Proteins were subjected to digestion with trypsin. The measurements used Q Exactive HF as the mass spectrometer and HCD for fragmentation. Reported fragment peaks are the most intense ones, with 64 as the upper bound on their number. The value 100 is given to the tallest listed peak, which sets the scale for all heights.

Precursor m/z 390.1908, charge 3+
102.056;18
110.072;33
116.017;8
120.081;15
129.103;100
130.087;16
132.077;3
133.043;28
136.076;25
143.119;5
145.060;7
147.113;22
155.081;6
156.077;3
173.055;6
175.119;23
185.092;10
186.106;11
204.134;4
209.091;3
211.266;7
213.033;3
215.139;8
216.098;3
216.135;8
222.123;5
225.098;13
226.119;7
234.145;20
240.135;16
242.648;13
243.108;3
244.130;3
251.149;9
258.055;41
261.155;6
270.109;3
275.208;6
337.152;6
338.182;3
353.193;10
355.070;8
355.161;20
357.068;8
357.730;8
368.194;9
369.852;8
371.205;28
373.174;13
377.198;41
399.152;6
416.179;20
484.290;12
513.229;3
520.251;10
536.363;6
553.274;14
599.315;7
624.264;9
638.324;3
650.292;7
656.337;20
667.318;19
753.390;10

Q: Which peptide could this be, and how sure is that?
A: [Carbamyl]-EKDPGDIHSK, 85%

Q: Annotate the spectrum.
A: 102.056: immonium E | 110.072: immonium H | 129.103: y1-H2O | 130.087: y1-NH3 | 145.060: a1 | 147.113: y1 | 173.055: b1 | 186.106: y3++ | 216.135: y2-H2O | 234.145: y2 | 242.648: y4++ | 270.109: DPG internal | 338.182: IHS internal | 353.193: y3-H2O | 368.194: y7-H2O++ | 371.205: y3 | 377.198: y7++ | 399.152: b3-NH3 | 416.179: b3 | 484.290: y4 | 513.229: b4 | 520.251: PGDIH internal | 599.315: y5 | 638.324: y6-H2O | 656.337: y6 | 753.390: y7

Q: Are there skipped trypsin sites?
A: The missed-cleavage count is 1, with no cut after K2.

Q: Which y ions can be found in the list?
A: y1, y2, y3, y4, y5, y6 and y7.

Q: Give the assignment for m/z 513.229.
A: Ion: b4. m/z: 513.229. Corresponds to the first 4 residues (EKDP), charge 1+.